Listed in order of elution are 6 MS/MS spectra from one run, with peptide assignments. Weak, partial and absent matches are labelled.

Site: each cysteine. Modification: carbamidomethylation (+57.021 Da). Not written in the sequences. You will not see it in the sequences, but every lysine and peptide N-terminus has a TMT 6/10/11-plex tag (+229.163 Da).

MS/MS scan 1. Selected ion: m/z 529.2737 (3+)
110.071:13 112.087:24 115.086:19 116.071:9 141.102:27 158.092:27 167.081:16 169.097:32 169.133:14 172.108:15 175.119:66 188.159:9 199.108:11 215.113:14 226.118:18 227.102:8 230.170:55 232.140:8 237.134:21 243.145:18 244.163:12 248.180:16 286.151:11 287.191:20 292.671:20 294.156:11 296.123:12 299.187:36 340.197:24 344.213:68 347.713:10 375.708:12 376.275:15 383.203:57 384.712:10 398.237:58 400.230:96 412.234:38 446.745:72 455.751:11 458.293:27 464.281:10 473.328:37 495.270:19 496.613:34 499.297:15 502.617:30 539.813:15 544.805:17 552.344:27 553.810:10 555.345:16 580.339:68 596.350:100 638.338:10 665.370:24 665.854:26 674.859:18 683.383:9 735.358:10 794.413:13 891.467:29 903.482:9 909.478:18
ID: GGPRPES[Phospho]PVPAGR
Est. probability: 99%
Close rivals: n/a
Intensity explained: 63% | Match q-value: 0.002 | Specificity: one end was not made by the enzyme
Fragment annotation:
- immonium R-NH3, 112.087
- internal PA-CO, 141.102
- y(1)-NH3+, 158.092
- internal PA, 169.097
- y(1)+, 175.119
- internal PE-CO, 199.108
- y(2)-NH3+, 215.113
- internal PAG, 226.118
- internal PE, 227.102
- whole tag, 230.170
- y(2)+, 232.140
- y(3)-NH3+, 286.151
- b(1)+, 287.191
- b(4)++, 299.187
- b(2)+, 344.213
- b(5)++, 347.713
- y(4)-NH3+, 383.203
- y(4)+, 400.230
- b(6)++, 412.234
- b(7)-H3PO4++, 446.745
- b(8)-H3PO4++, 495.270
- precursor-H3PO4+++, 496.613
- y(5)+, 499.297
- b(9)-H3PO4++, 544.805
- b(4)-NH3+, 580.339
- y(6)+, 596.350
- y(7)-H3PO4+, 665.370
- y(8)-H3PO4+, 794.413
- y(9)-H3PO4+, 891.467

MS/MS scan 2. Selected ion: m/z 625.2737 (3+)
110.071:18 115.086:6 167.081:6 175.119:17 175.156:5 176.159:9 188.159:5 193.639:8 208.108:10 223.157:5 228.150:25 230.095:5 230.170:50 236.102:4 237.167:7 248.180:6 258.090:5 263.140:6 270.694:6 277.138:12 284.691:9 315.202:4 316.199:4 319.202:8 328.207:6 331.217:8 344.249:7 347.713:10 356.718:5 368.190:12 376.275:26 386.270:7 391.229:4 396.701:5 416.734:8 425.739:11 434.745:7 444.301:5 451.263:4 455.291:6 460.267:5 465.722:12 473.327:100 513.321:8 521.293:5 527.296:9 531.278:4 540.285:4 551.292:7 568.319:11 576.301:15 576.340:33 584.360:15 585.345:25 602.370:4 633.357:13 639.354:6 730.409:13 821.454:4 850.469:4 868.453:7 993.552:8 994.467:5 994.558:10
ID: RS[Phospho]LS[Phospho]GSS[Phospho]PCPK
Est. probability: 60%
Close rivals: RS[Phospho]LS[Phospho]GS[Phospho]SPCPK (20%); RS[Phospho]LSGS[Phospho]S[Phospho]PCPK (20%)
These differ only in where the modification sits.
Fragment annotation (best match):
- b(1)++, 193.639
- b(2)-H3PO4++, 228.150
- whole tag, 230.170
- y(2)++, 237.167
- b(2)++, 277.138
- b(3)-H3PO4++, 284.691
- b(4)-H3PO4++, 368.190
- y(1)+, 376.275
- b(1)+, 386.270
- b(5)-H3PO4++, 396.701
- b(2)-H3PO4+, 455.291
- y(2)+, 473.327
- y(3)+, 633.357
- y(4)+, 730.409

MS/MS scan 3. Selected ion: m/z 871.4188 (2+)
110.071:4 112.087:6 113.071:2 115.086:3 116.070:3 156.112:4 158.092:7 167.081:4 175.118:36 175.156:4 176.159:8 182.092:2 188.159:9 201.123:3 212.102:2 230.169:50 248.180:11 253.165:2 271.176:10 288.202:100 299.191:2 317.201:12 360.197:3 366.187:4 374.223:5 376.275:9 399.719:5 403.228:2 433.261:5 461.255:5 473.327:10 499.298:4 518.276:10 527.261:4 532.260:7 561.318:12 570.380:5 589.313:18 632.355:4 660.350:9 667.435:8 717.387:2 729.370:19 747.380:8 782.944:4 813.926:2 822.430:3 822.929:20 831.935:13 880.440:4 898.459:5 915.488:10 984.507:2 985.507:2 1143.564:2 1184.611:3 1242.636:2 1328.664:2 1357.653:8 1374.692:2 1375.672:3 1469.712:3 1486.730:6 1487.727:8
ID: SGSGAAS[Phospho]PTGSAVDIR
Est. probability: 98%
Close rivals: n/a
Intensity explained: 60% | Specificity: one end was not made by the enzyme
Fragment annotation:
- immonium R-NH3, 112.087
- y(1)-NH3+, 158.092
- y(1)+, 175.118
- whole tag, 230.169
- y(2)-NH3+, 271.176
- y(2)+, 288.202
- b(1)+, 317.201
- b(2)+, 374.223
- y(3)+, 403.228
- a(3)+, 433.261
- b(3)+, 461.255
- b(4)+, 518.276
- a(5)+, 561.318
- b(5)+, 589.313
- a(6)+, 632.355
- b(6)+, 660.350
- y(7)+, 717.387
- b(7)-H3PO4+, 729.370
- precursor-H3PO4++, 822.430
- y(9)-NH3+, 898.459
- y(9)+, 915.488

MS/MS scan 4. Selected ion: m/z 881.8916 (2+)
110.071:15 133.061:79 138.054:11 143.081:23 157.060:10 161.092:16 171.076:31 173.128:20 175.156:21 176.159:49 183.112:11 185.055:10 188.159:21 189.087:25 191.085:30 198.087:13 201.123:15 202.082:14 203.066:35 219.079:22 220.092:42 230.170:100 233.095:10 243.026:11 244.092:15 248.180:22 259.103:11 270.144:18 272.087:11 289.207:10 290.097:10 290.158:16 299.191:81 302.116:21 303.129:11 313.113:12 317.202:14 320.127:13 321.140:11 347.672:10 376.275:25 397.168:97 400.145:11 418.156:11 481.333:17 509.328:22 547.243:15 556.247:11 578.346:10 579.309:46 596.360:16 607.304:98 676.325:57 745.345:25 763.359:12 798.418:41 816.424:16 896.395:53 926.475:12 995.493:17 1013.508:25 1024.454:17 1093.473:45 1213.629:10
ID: S[Phospho]PISSDQSLSMTSN
Est. probability: 99%
Close rivals: n/a
Intensity explained: 68% | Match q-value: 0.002 | Specificity: one end was not made by the enzyme
Fragment annotation:
- y(1)+, 133.061
- internal TS-CO, 161.092
- internal TS-H2O, 171.076
- internal IS-CO, 173.128
- internal IS-H2O, 183.112
- internal TS, 189.087
- internal SM-CO, 191.085
- internal IS, 201.123
- y(2)-H2O+, 202.082
- y(2)-NH3+, 203.066
- internal SM, 219.079
- y(2)+, 220.092
- whole tag, 230.170
- internal MT, 233.095
- internal DQ, 244.092
- internal SSD-H2O, 272.087
- internal SSD, 290.097
- internal SMT-H2O, 302.116
- y(3)-H2O+, 303.129
- internal SMT, 320.127
- y(3)+, 321.140
- b(1)+, 397.168
- internal SSDQ, 418.156
- b(3)-H3PO4+, 509.328
- a(3)+, 579.309
- b(4)-H3PO4+, 596.360
- b(3)+, 607.304
- b(4)-H2O+, 676.325
- b(5)-H2O+, 763.359
- b(6)-H3PO4+, 798.418
- b(6)+, 896.395
- b(7)-H3PO4+, 926.475
- b(8)-H3PO4+, 1013.508
- b(7)+, 1024.454
- b(8)-H2O+, 1093.473
- b(10)-H3PO4+, 1213.629

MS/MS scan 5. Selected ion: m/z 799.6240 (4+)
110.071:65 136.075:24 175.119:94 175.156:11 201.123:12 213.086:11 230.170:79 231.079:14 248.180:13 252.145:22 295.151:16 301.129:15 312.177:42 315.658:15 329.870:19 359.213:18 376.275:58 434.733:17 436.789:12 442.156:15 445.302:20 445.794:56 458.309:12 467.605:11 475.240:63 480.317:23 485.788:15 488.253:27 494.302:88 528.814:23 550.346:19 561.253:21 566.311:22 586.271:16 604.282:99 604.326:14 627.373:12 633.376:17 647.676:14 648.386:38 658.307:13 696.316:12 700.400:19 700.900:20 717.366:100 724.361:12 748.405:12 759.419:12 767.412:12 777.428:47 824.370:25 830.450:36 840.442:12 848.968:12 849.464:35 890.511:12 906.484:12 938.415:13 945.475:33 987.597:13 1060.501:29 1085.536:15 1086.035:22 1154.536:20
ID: ERKN[Deamidated]S[Phospho]IT[Phospho]EISDNEDDLLEYHR
Est. probability: 90%
Close rivals: n/a
Intensity explained: 53%
Fragment annotation:
- immonium H, 110.071
- immonium Y, 136.075
- y(1)+, 175.119
- internal IS, 201.123
- whole tag, 230.170
- y(2)-NH3+, 295.151
- internal YH, 301.129
- y(2)+, 312.177
- b(4)+++, 329.870
- b(1)+, 359.213
- b(3)++, 436.789
- y(3)+, 475.240
- b(4)-NH3++, 485.788
- b(4)++, 494.302
- b(5)-H3PO4++, 528.814
- y(4)-H2O+, 586.271
- y(4)+, 604.282
- y(5)+, 717.366
- y(6)+, 830.450
- b(10)-H3PO4++, 840.442
- y(7)+, 945.475
- b(4)+, 987.597
- y(8)+, 1060.501

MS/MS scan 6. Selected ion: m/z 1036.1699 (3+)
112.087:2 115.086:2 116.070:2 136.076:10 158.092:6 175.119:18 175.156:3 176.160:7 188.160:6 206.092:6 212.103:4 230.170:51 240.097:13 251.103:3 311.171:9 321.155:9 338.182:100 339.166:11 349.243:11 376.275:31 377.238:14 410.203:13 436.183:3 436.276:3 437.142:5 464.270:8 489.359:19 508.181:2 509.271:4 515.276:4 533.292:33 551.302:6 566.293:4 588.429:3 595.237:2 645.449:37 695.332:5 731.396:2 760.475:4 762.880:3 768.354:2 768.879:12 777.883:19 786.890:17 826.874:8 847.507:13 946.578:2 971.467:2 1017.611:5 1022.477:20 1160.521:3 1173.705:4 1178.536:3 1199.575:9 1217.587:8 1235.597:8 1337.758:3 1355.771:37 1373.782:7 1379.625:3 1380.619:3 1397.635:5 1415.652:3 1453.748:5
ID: FSSPTEELDYRNSYEIEYM[Oxidation]EK via the M+2 peak
Est. probability: 80%
Close rivals: something else (20%)
Fragment annotation:
- immonium R-NH3, 112.087
- immonium Y, 136.076
- whole tag, 230.170
- a(1)+, 349.243
- y(1)+, 376.275
- b(1)+, 377.238
- a(2)+, 436.276
- b(2)+, 464.270
- b(3)-H2O+, 533.292
- b(3)+, 551.302
- b(5)-H2O+, 731.396
- b(11)-H2O++, 768.879
- b(11)++, 777.883
- y(16)++, 1178.536
- b(9)-H2O+, 1217.587
- b(9)+, 1235.597

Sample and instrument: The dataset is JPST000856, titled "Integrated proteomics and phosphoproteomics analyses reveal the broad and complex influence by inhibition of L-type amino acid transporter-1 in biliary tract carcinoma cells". This sample is of Homo sapiens origin. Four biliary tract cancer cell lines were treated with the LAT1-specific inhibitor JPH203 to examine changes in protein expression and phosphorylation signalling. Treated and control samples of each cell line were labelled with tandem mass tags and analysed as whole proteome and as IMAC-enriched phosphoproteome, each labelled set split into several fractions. Sample details: strain: KKU-213; material: biliary tract cancer cells; extract: IMAC phosphopeptide enrichment. Digestion: trypsin. Data were collected on Q Exactive.